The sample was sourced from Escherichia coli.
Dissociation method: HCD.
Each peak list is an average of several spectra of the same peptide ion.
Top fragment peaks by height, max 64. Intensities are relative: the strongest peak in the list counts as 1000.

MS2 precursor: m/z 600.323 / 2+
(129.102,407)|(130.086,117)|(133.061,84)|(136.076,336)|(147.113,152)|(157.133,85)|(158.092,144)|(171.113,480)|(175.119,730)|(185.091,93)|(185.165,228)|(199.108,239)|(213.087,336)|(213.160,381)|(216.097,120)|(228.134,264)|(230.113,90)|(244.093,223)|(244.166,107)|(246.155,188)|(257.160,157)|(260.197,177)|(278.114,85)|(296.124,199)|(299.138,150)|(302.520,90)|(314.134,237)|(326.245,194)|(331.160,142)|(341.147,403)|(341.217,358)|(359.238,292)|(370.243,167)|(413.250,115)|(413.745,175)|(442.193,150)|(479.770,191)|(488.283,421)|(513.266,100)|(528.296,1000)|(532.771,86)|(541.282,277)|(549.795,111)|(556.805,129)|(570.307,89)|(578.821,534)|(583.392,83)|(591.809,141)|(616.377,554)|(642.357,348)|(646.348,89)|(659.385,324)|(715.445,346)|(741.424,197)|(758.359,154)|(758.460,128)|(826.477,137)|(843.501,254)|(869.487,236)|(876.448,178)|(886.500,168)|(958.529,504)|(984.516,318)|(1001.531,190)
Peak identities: 158.092 y1-NH3, 171.113 a2, 175.119 y1, 199.108 b2, 246.155 y2, 296.124 b3-H2O, 314.134 b3, 341.147 internal PDQ, 359.238 y3, 442.193 b4, 488.283 y4, 513.266 b9^2, 549.795 y9^2, 591.809 precursor-NH3^2, 642.357 y5-NH3, 659.385 y5, 741.424 y6-NH3, 758.460 y6, 869.487 y7-NH3, 886.500 y7, 984.516 y8-NH3, 1001.531 y8
Call: TPDQVK[Carbamyl]EIAR [99%]
Monoisotopic mass: 1198.6306 Da
Explained intensity: 38%
Cleavages seen: 9 of 9
Source protein: Transketolase 2 (tktB, P33570)
Protein's organism: Escherichia coli
Order not fixed by the main ion series: none